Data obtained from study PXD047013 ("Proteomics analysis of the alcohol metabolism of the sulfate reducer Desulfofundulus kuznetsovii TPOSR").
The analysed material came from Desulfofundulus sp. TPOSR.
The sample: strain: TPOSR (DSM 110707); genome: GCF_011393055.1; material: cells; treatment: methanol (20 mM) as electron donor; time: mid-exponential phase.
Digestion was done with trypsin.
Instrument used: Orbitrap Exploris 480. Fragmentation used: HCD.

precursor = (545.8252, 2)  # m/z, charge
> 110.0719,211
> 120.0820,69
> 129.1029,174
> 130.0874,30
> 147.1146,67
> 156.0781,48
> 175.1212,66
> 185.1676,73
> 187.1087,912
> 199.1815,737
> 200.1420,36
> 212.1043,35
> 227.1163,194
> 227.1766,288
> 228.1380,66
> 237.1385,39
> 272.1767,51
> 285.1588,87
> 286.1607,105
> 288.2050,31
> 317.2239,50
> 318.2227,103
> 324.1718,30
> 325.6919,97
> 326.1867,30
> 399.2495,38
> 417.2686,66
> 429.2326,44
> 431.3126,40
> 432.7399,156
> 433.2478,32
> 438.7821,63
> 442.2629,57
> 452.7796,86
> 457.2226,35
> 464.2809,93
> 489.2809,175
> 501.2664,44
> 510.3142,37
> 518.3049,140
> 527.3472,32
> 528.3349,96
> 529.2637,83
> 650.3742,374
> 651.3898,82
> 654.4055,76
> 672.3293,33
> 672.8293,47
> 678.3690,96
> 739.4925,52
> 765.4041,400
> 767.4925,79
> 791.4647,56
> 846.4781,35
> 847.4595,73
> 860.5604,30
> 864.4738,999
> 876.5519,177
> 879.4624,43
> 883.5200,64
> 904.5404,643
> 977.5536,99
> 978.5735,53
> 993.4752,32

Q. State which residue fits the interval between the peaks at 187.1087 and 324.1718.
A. The gap comes to 137.0631. The residue that fits is histidine (H), residue mass 137.0589.

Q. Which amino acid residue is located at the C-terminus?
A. Alanine, symbol A.

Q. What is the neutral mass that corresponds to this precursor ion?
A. Neutral mass = 2 × (m/z − 1.00728) = 1089.636 Da.

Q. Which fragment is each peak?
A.
- 187.1087: y_2 +PA
- 324.1718: y_3 +H
- 650.3742: y_6 +GRI
- 325.6919: y_6++
- 765.4041: y_7 +D
- 864.4738: y_8 +V
- 432.7399: y_8++
- 977.5536: y_9 +I
- 489.2809: y_9++
- 227.1766: b_2 +LI
- 654.4055: b_6
- 904.5404: b_8 +IH
- 452.7796: b_8++
- 199.1815: a_2
- 876.5519: a_8
- 110.0719: imm. H

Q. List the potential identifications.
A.
- LIVDGRIHPA | very high, 99%

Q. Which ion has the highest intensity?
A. Identity of m/z 864.4738: y_8 - the last 8 residues (VDGRIHPA), charge 1+.

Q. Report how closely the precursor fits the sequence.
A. The computed m/z is 545.8220; the error is therefore +5.8 ppm.

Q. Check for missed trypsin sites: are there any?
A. Missed sites: 1, after R6.